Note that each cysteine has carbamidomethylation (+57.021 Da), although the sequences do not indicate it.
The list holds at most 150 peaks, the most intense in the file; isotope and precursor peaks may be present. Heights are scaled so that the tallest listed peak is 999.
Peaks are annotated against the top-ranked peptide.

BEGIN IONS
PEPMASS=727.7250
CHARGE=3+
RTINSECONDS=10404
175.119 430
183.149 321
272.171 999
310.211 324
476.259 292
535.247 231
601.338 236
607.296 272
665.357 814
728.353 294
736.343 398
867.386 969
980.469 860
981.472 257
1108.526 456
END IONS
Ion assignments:
175.119  y1
272.171  y2
310.211  int PIV
476.259  y4
535.247  b6-NH3
607.296  y5
665.357  b7
736.343  y6
867.386  y7
980.469  y8
981.472  y8 isotope
1108.526  y9
Candidate: QSPAPALPIVVQLMEMGFPR
How sure: 0.90
Modifications: none
Error: +2.1 ppm
Explained intensity: 88%
Backbone bonds with an ion: 9 of 19
Stretches of unproven order: Q1-L7, P8-V11, G17-F18

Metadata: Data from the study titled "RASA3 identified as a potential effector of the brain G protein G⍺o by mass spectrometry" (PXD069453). Organism(s): Mus musculus. Sample conditions: material: whole brain lysate immunoprecipitate; treatment: anti-Gαo IP, GTPγS; dose: 100 µM nucleotide; extract: gel plug in-gel tryptic digest. Peptides were produced with trypsin as the protease. Mass spectrometer used: Q Exactive Plus.